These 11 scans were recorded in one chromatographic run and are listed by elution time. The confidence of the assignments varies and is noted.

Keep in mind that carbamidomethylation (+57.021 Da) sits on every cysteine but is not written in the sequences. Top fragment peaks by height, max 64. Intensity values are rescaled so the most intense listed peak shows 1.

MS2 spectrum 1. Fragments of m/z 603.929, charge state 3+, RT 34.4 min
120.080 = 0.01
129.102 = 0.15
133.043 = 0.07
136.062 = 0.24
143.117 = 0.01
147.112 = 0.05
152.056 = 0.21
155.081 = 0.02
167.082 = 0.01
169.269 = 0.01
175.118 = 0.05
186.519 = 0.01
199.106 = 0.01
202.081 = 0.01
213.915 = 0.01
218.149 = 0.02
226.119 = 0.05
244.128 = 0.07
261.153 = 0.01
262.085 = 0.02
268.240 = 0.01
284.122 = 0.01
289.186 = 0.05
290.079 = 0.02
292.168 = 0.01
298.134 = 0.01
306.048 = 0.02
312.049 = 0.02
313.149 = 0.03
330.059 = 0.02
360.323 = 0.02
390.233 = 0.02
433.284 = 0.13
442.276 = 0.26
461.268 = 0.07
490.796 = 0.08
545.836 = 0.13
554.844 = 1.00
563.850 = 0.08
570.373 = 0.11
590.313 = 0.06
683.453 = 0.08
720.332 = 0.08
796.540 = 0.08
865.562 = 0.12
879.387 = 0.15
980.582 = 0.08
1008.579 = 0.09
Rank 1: KYSAS(ph)SGGLCEEATAAK (unlikely); or KYSASS(ph)GGLCEEATAAK (unlikely); or KYS(ph)ASSGGLCEEATAAK (unlikely)
Protein's organism: Homo sapiens
Peak identities for the leading candidate:
120.080 = 0.01 "none"
129.102 = 0.15 "y1-H2O"
133.043 = 0.07 "imm. C(cam)"
136.062 = 0.24 "none"
143.117 = 0.01 "none"
147.112 = 0.05 "y1"
152.056 = 0.21 "none"
155.081 = 0.02 "none"
167.082 = 0.01 "none"
169.269 = 0.01 "none"
175.118 = 0.05 "none"
186.519 = 0.01 "none"
199.106 = 0.01 "none"
202.081 = 0.01 "none"
213.915 = 0.01 "none"
218.149 = 0.02 "y2"
226.119 = 0.05 "none"
244.128 = 0.07 "none"
261.153 = 0.01 "none"
262.085 = 0.02 "none"
268.240 = 0.01 "none"
284.122 = 0.01 "none"
289.186 = 0.05 "y3"
290.079 = 0.02 "none"
292.168 = 0.01 "b2"
298.134 = 0.01 "none"
306.048 = 0.02 "none"
312.049 = 0.02 "none"
313.149 = 0.03 "none"
330.059 = 0.02 "none"
360.323 = 0.02 "none"
390.233 = 0.02 "y4"
433.284 = 0.13 "none"
442.276 = 0.26 "none"
461.268 = 0.07 "y5"
490.796 = 0.08 "none"
545.836 = 0.13 "none"
554.844 = 1.00 "none"
563.850 = 0.08 "none"
570.373 = 0.11 "none"
590.313 = 0.06 "y6"
683.453 = 0.08 "none"
720.332 = 0.08 "b8-H3PO4"
796.540 = 0.08 "none"
865.562 = 0.12 "none"
879.387 = 0.15 "y8"
980.582 = 0.08 "none"
1008.579 = 0.09 "none"

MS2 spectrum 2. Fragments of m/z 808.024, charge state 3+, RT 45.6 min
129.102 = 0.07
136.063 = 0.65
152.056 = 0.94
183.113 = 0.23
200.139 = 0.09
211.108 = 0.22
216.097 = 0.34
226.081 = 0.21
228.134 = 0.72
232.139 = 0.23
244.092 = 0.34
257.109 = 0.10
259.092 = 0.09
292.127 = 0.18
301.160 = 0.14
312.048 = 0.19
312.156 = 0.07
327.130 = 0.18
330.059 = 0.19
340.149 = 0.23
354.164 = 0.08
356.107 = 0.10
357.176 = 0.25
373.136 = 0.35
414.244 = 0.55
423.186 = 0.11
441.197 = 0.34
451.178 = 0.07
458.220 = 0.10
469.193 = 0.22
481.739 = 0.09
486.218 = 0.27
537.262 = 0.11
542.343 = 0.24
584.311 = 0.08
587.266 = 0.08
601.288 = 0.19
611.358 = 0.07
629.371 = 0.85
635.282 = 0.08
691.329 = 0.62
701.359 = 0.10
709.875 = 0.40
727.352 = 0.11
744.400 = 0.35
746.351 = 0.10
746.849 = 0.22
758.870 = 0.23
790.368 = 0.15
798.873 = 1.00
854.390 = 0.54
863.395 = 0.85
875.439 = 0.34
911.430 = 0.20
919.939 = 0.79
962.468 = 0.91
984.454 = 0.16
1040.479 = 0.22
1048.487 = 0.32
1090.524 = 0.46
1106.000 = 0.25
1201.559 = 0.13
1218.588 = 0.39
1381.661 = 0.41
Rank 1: INEELESQYQQSMDSKLS(ph)GR (confident)
Protein's organism: Homo sapiens
Residues whose order the peaks leave open: I1-N2, L5-D14, S15-S18, G19-R20
Peak identities:
129.102 = 0.07 "none"
136.063 = 0.65 "none"
152.056 = 0.94 "none"
183.113 = 0.23 "none"
200.139 = 0.09 "a2"
211.108 = 0.22 "b2-NH3"
216.097 = 0.34 "int(SQ)"
226.081 = 0.21 "int(NE-H2O)"
228.134 = 0.72 "b2"
232.139 = 0.23 "y2"
244.092 = 0.34 "int(NE)"
257.109 = 0.10 "none"
259.092 = 0.09 "int(EE)"
292.127 = 0.18 "int(QY)"
301.160 = 0.14 "y3-H3PO4"
312.048 = 0.19 "none"
312.156 = 0.07 "none"
327.130 = 0.18 "none"
330.059 = 0.19 "none"
340.149 = 0.23 "b3-NH3"
354.164 = 0.08 "none"
356.107 = 0.10 "none"
357.176 = 0.25 "b3"
373.136 = 0.35 "int(NEE)"
414.244 = 0.55 "y4-H3PO4"
423.186 = 0.11 "none"
441.197 = 0.34 "none"
451.178 = 0.07 "none"
458.220 = 0.10 "a4"
469.193 = 0.22 "b4-NH3"
481.739 = 0.09 "y9-H3PO4 2+"
486.218 = 0.27 "b4"
537.262 = 0.11 "none"
542.343 = 0.24 "y5-H3PO4"
584.311 = 0.08 "none"
587.266 = 0.08 "none"
601.288 = 0.19 "none"
611.358 = 0.07 "none"
629.371 = 0.85 "y6-H3PO4"
635.282 = 0.08 "none"
691.329 = 0.62 "y12-H3PO4 2+"
701.359 = 0.10 "none"
709.875 = 0.40 "none"
727.352 = 0.11 "y6"
744.400 = 0.35 "y7-H3PO4"
746.351 = 0.10 "none"
746.849 = 0.22 "none"
758.870 = 0.23 "none"
790.368 = 0.15 "none"
798.873 = 1.00 "y14-H3PO4 2+"
854.390 = 0.54 "none"
863.395 = 0.85 "y15-H3PO4 2+"
875.439 = 0.34 "y8-H3PO4"
911.430 = 0.20 "none"
919.939 = 0.79 "y16-H3PO4 2+"
962.468 = 0.91 "y9-H3PO4"
984.454 = 0.16 "y17-H3PO4 2+"
1040.479 = 0.22 "none"
1048.487 = 0.32 "none"
1090.524 = 0.46 "y10-H3PO4"
1106.000 = 0.25 "y19-H3PO4 2+"
1201.559 = 0.13 "none"
1218.588 = 0.39 "y11-H3PO4"
1381.661 = 0.41 "y12-H3PO4"

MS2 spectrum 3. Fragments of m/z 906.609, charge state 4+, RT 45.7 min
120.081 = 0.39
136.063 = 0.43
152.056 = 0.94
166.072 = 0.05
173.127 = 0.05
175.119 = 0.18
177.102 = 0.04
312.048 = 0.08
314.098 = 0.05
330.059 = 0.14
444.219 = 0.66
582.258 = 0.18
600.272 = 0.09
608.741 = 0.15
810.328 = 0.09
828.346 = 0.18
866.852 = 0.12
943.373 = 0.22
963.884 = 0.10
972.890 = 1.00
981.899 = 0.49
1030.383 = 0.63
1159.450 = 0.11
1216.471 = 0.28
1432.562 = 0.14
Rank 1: DSGHGSTSVDSEGFSIPDTGSHCSSEYAASS(ph)PGDR (possible); or DSGHGSTSVDSEGFSIPDTGSHCSSEYAAS(ph)SPGDR (unlikely)
Peak identities for the leading candidate:
120.081 = 0.39 "imm. F"
136.063 = 0.43 "none"
152.056 = 0.94 "none"
166.072 = 0.05 "none"
173.127 = 0.05 "none"
175.119 = 0.18 "y1"
177.102 = 0.04 "none"
312.048 = 0.08 "none"
314.098 = 0.05 "none"
330.059 = 0.14 "none"
444.219 = 0.66 "y4"
582.258 = 0.18 "none"
600.272 = 0.09 "y6-H3PO4"
608.741 = 0.15 "b13 2+"
810.328 = 0.09 "none"
828.346 = 0.18 "b9"
866.852 = 0.12 "none"
943.373 = 0.22 "b10"
963.884 = 0.10 "none"
972.890 = 1.00 "none"
981.899 = 0.49 "y19-H3PO4 2+"
1030.383 = 0.63 "none"
1159.450 = 0.11 "b12"
1216.471 = 0.28 "b13"
1432.562 = 0.14 "b15-H2O"

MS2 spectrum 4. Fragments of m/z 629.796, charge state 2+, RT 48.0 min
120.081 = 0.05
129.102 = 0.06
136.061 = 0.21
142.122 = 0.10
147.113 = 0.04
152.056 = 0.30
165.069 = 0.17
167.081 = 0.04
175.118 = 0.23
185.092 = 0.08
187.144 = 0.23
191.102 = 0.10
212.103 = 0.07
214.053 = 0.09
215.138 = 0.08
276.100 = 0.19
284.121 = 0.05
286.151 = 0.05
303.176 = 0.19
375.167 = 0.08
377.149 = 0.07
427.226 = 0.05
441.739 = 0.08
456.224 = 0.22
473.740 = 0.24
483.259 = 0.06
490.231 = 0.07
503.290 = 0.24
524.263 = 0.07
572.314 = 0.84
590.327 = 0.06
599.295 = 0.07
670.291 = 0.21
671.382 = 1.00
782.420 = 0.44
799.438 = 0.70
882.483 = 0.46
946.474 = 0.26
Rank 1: LTM(ox)QVS(ph)SLQR (probable)
Protein's organism: Homo sapiens
Residues whose order the peaks leave open: L1-T2, M3-Q4, S7-L8
Peak identities:
120.081 = 0.05 "none"
129.102 = 0.06 "none"
136.061 = 0.21 "none"
142.122 = 0.10 "none"
147.113 = 0.04 "none"
152.056 = 0.30 "none"
165.069 = 0.17 "none"
167.081 = 0.04 "none"
175.118 = 0.23 "y1"
185.092 = 0.08 "none"
187.144 = 0.23 "a2"
191.102 = 0.10 "none"
212.103 = 0.07 "none"
214.053 = 0.09 "none"
215.138 = 0.08 "b2"
276.100 = 0.19 "int(M(ox)Q)"
284.121 = 0.05 "none"
286.151 = 0.05 "y2-NH3"
303.176 = 0.19 "y2"
375.167 = 0.08 "int(M(ox)QV)"
377.149 = 0.07 "int(TM(ox)Q)"
427.226 = 0.05 "none"
441.739 = 0.08 "none"
456.224 = 0.22 "none"
473.740 = 0.24 "y8-H3PO4 2+"
483.259 = 0.06 "none"
490.231 = 0.07 "b4"
503.290 = 0.24 "y4"
524.263 = 0.07 "y9-H3PO4 2+"
572.314 = 0.84 "y5-H3PO4"
590.327 = 0.06 "none"
599.295 = 0.07 "none"
670.291 = 0.21 "y5"
671.382 = 1.00 "y6-H3PO4"
782.420 = 0.44 "none"
799.438 = 0.70 "y7-H3PO4"
882.483 = 0.46 "none"
946.474 = 0.26 "y8-H3PO4"

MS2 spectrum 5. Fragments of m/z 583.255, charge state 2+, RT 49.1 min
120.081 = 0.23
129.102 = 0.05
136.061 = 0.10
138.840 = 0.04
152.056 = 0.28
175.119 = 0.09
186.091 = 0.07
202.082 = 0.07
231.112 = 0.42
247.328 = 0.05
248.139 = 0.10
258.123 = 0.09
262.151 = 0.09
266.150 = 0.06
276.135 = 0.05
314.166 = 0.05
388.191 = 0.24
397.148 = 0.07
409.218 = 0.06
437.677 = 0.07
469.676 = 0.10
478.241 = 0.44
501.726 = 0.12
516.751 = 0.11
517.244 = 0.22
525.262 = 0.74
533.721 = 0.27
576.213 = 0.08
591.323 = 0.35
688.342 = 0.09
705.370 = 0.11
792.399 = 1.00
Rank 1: QFSNIS(ph)FSR (confident)
Protein's organism: Homo sapiens
Residues whose order the peaks leave open: Q1-F2, S3-I5
Peak identities:
120.081 = 0.23 "imm. F"
129.102 = 0.05 "none"
136.061 = 0.10 "none"
138.840 = 0.04 "none"
152.056 = 0.28 "none"
175.119 = 0.09 "y1"
186.091 = 0.07 "none"
202.082 = 0.07 "int(SN)"
231.112 = 0.42 "none"
247.328 = 0.05 "none"
248.139 = 0.10 "a2"
258.123 = 0.09 "b2-H2O"
262.151 = 0.09 "y2"
266.150 = 0.06 "none"
276.135 = 0.05 "b2"
314.166 = 0.05 "none"
388.191 = 0.24 "none"
397.148 = 0.07 "none"
409.218 = 0.06 "y3"
437.677 = 0.07 "none"
469.676 = 0.10 "none"
478.241 = 0.44 "y4-H3PO4"
501.726 = 0.12 "none"
516.751 = 0.11 "none"
517.244 = 0.22 "none"
525.262 = 0.74 "none"
533.721 = 0.27 "none"
576.213 = 0.08 "y4"
591.323 = 0.35 "y5-H3PO4"
688.342 = 0.09 "none"
705.370 = 0.11 "y6-H3PO4"
792.399 = 1.00 "y7-H3PO4"

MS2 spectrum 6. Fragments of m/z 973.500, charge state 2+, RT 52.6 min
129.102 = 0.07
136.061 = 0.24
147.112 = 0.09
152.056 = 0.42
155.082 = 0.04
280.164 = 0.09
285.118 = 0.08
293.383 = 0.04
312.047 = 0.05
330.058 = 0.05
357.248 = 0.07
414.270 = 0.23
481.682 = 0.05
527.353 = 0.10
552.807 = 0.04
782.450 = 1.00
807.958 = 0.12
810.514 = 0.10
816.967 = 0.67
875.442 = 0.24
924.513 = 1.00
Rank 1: SQS(ph)PINCIRPSVLGPLK (probable)
Protein's organism: Homo sapiens
Residues whose order the peaks leave open: S1-S3, P4-R9, P10-V12, P15-L16
Peak identities:
129.102 = 0.07 "y1-H2O"
136.061 = 0.24 "none"
147.112 = 0.09 "y1"
152.056 = 0.42 "none"
155.082 = 0.04 "int(GP)"
280.164 = 0.09 "none"
285.118 = 0.08 "b3-H3PO4"
293.383 = 0.04 "none"
312.047 = 0.05 "none"
330.058 = 0.05 "none"
357.248 = 0.07 "y3"
414.270 = 0.23 "y4"
481.682 = 0.05 "none"
527.353 = 0.10 "y5"
552.807 = 0.04 "none"
782.450 = 1.00 "y14 2+"
807.958 = 0.12 "none"
810.514 = 0.10 "y8"
816.967 = 0.67 "y15-H3PO4 2+"
875.442 = 0.24 "none"
924.513 = 1.00 "precursor-H3PO4 2+"

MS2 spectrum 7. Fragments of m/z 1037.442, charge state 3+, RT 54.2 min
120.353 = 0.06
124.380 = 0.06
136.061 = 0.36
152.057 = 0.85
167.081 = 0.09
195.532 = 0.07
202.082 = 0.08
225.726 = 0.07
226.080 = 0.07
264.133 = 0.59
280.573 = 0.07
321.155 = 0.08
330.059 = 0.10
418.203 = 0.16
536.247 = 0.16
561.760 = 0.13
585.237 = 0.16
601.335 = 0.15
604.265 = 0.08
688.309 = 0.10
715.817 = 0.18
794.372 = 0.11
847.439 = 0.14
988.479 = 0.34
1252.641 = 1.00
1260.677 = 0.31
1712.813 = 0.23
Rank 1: not identified

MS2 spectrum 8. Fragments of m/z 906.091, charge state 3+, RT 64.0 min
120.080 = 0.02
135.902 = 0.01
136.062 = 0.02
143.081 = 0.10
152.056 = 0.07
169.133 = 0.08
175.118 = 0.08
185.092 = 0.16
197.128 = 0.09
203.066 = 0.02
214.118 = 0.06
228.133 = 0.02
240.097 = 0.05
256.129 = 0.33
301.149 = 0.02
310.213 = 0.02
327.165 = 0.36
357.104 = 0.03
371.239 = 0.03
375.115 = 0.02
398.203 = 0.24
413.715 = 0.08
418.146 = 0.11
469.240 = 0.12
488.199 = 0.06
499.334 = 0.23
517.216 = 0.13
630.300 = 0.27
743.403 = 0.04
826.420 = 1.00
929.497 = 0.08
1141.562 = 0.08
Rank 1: AAASMGDTLSEQQLGDSDIPVIVY(ph)R (probable)
Protein's organism: Homo sapiens
Residues whose order the peaks leave open: M5-D16, S17-I19, P20-V21
Peak identities:
120.080 = 0.02 "none"
135.902 = 0.01 "none"
136.062 = 0.02 "none"
143.081 = 0.10 "b2"
152.056 = 0.07 "none"
169.133 = 0.08 "int(PV-CO)"
175.118 = 0.08 "y1"
185.092 = 0.16 "none"
197.128 = 0.09 "int(PV)"
203.066 = 0.02 "int(DS)"
214.118 = 0.06 "b3"
228.133 = 0.02 "none"
240.097 = 0.05 "none"
256.129 = 0.33 "none"
301.149 = 0.02 "b4"
310.213 = 0.02 "int(IPV)"
327.165 = 0.36 "none"
357.104 = 0.03 "none"
371.239 = 0.03 "none"
375.115 = 0.02 "int(GDSD)"
398.203 = 0.24 "none"
413.715 = 0.08 "y6 2+"
418.146 = 0.11 "y2"
469.240 = 0.12 "none"
488.199 = 0.06 "none"
499.334 = 0.23 "none"
517.216 = 0.13 "y3"
630.300 = 0.27 "y4"
743.403 = 0.04 "none"
826.420 = 1.00 "y6"
929.497 = 0.08 "none"
1141.562 = 0.08 "y9"

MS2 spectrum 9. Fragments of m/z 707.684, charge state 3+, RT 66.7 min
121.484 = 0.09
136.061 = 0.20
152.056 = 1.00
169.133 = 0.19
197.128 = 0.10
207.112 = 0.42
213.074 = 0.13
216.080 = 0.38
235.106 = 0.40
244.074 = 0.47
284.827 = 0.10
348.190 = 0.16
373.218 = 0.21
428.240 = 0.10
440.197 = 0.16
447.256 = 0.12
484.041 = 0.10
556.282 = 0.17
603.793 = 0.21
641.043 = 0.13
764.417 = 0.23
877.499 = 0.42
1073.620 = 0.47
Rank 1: SFLVASVLPGPDGNINS(ph)PTR (probable)
Protein's organism: Homo sapiens
Residues whose order the peaks leave open: S1-F2, A5-S17, P18-R20
Peak identities:
121.484 = 0.09 "none"
136.061 = 0.20 "none"
152.056 = 1.00 "none"
169.133 = 0.19 "none"
197.128 = 0.10 "none"
207.112 = 0.42 "a2"
213.074 = 0.13 "none"
216.080 = 0.38 "none"
235.106 = 0.40 "b2"
244.074 = 0.47 "none"
284.827 = 0.10 "none"
348.190 = 0.16 "b3"
373.218 = 0.21 "y3"
428.240 = 0.10 "none"
440.197 = 0.16 "none"
447.256 = 0.12 "b4"
484.041 = 0.10 "none"
556.282 = 0.17 "y5-H3PO4"
603.793 = 0.21 "y12-H3PO4 2+"
641.043 = 0.13 "none"
764.417 = 0.23 "none"
877.499 = 0.42 "none"
1073.620 = 0.47 "none"

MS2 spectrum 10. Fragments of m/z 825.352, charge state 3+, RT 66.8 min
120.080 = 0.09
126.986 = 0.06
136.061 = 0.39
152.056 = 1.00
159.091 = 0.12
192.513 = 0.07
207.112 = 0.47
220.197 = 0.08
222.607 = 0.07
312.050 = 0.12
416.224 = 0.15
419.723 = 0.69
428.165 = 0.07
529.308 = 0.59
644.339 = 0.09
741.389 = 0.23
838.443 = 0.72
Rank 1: S(ph)FSTGSDLGHWVT(ph)TPPDIPGSR (unlikely); or S(ph)FSTGSDLGHWVTT(ph)PPDIPGSR (unlikely); or SFS(ph)TGSDLGHWVT(ph)TPPDIPGSR (unlikely)
Peak identities for the leading candidate:
120.080 = 0.09 "imm. F"
126.986 = 0.06 "none"
136.061 = 0.39 "none"
152.056 = 1.00 "none"
159.091 = 0.12 "imm. W"
192.513 = 0.07 "none"
207.112 = 0.47 "none"
220.197 = 0.08 "none"
222.607 = 0.07 "none"
312.050 = 0.12 "none"
416.224 = 0.15 "y4"
419.723 = 0.69 "y8 2+"
428.165 = 0.07 "none"
529.308 = 0.59 "y5"
644.339 = 0.09 "y6"
741.389 = 0.23 "y7"
838.443 = 0.72 "y8"

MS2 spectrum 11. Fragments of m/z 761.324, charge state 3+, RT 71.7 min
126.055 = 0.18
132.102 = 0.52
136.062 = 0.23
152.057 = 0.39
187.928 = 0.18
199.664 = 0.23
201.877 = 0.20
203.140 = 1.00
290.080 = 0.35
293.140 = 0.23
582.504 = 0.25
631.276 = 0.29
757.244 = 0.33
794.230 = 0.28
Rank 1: no reliable match

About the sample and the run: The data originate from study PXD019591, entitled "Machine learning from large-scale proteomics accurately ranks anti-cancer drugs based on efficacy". Source organism: Homo sapiens. Sample details: material: cancer cell line. Protease: trypsin. Measured on Q Exactive Plus.